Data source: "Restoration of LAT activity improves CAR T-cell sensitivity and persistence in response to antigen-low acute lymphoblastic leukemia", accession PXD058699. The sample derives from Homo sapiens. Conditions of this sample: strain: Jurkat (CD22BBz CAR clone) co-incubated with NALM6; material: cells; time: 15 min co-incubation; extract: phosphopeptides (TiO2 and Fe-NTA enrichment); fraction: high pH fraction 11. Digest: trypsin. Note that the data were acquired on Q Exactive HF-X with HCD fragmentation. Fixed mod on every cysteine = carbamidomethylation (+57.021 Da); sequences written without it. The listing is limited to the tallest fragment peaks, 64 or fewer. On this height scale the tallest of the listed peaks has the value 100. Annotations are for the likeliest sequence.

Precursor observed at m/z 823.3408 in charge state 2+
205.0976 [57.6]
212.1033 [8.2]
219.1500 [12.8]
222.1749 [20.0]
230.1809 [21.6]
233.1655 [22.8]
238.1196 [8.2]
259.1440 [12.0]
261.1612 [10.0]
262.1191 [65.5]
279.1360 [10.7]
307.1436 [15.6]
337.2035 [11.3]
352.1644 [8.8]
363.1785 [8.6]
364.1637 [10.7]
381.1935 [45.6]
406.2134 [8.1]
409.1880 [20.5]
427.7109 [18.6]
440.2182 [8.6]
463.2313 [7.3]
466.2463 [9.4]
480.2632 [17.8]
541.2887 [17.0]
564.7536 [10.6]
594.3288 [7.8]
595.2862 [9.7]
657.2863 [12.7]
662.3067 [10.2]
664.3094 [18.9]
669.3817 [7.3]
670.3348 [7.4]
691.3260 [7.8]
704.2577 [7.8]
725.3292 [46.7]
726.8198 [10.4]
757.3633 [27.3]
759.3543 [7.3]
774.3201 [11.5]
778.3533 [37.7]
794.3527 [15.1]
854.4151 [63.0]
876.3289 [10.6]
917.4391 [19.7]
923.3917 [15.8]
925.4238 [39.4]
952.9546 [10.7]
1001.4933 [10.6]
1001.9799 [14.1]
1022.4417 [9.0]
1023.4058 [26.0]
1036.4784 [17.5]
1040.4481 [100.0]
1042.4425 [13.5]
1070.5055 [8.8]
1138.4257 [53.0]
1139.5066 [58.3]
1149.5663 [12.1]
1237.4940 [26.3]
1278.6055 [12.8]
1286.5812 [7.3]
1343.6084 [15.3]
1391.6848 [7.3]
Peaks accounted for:
- y(2) +AK(+4.03), 222.1749
- y(3) +D, 337.2035
- y(4) +E, 466.2463
- y(5) +E, 595.2862
- y(7) +NS(+79.97), 876.3289
- y(8) +F, 1023.4058
- y(9) +D, 1138.4257
- y(10) +V, 1237.4940
- b(2) +GF, 205.0976
- b(3) +G, 262.1191
- b(4) +F, 409.1880
- y(6)-H3PO4, 664.3094
- y(7)-H3PO4, 778.3533
- y(8)-H3PO4, 925.4238
- y(9)-H3PO4, 1040.4481
- y(10)-H3PO4, 1139.5066
- y(11)-H3PO4, 1286.5812
- y(12)-H3PO4, 1343.6084
- a(4), 381.1935
- internal-FGF, 352.1644
Best candidate: GFGFVDFNS(+79.97)EEDAK(+4.03), probability 99%
Mods: phosphorylation on S9 and a SILAC label on K14
Chemical formula: C70H93[2H]4N16O28P
Calculated monoisotopic mass: 1644.6647 Da
Error: +1.4 ppm
Share of listed intensity explained: 51%
Backbone bonds with an ion: 10 of 13
Protein match: Nucleolin (NCL, P19338)
Residues: 611-624
Protein's organism: Homo sapiens
Residues whose order the peaks leave open: G1-F2, N8-S9, A13-K14